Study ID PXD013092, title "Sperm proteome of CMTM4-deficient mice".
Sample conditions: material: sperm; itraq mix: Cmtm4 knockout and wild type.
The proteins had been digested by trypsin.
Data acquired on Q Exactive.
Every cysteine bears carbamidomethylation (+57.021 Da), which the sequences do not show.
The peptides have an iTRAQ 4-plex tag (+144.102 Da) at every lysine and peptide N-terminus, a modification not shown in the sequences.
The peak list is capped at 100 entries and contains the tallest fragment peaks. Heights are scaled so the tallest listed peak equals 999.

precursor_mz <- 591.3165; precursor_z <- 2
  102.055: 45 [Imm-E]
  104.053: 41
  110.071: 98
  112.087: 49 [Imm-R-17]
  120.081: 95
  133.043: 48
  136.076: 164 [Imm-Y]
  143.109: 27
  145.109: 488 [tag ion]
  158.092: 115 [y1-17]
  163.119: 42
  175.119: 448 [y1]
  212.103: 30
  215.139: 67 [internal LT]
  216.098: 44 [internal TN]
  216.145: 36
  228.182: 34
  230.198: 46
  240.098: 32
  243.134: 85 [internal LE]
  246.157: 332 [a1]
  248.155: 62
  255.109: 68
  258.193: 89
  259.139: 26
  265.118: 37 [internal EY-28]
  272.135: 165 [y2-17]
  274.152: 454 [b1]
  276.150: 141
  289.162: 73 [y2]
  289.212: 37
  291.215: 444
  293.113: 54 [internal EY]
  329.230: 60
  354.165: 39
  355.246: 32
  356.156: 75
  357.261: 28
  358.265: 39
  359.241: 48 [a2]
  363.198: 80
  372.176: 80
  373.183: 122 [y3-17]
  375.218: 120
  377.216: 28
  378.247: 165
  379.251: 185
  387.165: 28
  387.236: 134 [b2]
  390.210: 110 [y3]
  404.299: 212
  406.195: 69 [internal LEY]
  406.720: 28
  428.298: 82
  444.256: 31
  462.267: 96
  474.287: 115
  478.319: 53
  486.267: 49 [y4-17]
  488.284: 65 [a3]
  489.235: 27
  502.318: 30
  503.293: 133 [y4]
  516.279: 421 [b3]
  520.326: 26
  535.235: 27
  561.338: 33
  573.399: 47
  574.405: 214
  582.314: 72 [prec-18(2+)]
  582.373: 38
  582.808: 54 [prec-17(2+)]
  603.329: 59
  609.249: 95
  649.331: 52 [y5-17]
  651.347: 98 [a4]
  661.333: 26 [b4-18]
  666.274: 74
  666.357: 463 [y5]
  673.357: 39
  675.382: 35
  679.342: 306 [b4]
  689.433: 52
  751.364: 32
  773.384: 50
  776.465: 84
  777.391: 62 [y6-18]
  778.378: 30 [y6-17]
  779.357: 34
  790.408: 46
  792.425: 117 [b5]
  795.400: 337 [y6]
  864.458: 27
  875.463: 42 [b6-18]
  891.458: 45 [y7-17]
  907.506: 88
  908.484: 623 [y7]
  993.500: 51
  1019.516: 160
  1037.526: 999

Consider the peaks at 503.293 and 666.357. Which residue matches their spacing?
The spacing of 163.064 matches tyrosine (Y), whose residue mass is 163.063.

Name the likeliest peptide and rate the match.
ELEYLTNR, near certain

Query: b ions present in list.
b1, b2, b3, b4 and b5.

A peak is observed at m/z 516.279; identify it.
The identity of the m/z 516.279 peak is b3: the first 3 residues (ELE), charge 1+.

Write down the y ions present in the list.
y1, y2, y3, y4, y5, y6 and y7.